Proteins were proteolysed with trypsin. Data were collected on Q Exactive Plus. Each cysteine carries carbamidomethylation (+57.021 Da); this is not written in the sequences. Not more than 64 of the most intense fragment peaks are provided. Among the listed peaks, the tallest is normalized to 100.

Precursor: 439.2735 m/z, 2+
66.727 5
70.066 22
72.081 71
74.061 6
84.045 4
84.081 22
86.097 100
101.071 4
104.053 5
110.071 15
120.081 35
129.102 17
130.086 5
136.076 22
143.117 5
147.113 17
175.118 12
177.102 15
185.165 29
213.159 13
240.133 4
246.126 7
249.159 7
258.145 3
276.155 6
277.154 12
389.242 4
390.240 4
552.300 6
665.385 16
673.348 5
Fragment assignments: y1 (147.113), y2 (276.155), y3 (389.242), y4 (552.300), y5 (665.385), b2 (213.159), y1-H2O (129.102), y1-NH3 (130.086), y2-H2O (258.145), a2 (185.165), internal LY-CO (249.159), internal LY (277.154), internal LYL (390.240), V immonium (72.081), E-H2O immonium (84.045), K-NH3 immonium (84.081), L/I immonium (86.097), Y immonium (136.076)
Rank 1: LVLYLEK (confidence 99%)
Modifications: none | Chemical formula: C43H72N8O11 | Error: +0.4 ppm | Matched intensity: 72% | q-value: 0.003 | Source protein: Kelch protein K13, putative (PBANKA_1356700, A0A509ATG1) | Observed mass: 876.532 Da | Order not fixed by the main ion series: L1-V2